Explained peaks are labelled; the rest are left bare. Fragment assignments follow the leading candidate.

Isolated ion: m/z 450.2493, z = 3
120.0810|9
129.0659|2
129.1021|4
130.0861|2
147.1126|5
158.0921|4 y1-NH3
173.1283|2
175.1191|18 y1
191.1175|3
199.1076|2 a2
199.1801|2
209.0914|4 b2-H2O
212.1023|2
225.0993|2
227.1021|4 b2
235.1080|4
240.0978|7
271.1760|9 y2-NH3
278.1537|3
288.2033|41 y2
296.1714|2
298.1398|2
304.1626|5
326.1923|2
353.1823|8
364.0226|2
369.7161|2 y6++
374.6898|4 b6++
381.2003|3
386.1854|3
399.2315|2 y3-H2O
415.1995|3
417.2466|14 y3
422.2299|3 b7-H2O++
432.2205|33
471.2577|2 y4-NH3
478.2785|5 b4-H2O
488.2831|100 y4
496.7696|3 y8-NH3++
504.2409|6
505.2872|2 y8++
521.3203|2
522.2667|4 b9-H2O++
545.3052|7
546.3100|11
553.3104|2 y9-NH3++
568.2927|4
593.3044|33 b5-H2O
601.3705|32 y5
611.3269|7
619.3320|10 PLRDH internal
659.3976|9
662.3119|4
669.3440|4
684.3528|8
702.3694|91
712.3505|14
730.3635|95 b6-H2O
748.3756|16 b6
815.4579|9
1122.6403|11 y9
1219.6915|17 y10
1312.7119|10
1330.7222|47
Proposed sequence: EPLRDHIAELR 99%
Modified residues: none | Chemical formula: C58H97N19O18 | Theoretical neutral mass: 1347.7259 Da | Mass error: +0.1 ppm | Matched intensity: 56% | Bonds covered: 9 of 10 | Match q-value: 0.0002 | From protein: Translation initiation factor eIF2B subunit beta (LOC113492244, A0A7E5VAX0) | Location: 134-144 | Order not shown by the fragments: R4-D5

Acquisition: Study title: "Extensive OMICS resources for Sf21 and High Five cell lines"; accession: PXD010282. Species listed for the study: Spodoptera frugiperda and Trichoplusia ni. Sample conditions: strain: High Five; material: cells; extract: tryptic peptides, high pH reversed-phase prefractionated; method: MaxQuant Andromeda peak list, HCD FTMS. Enzymatic digestion was performed using trypsin. Fragment peaks have been charge-reduced to 1+ wherever their charge could be determined.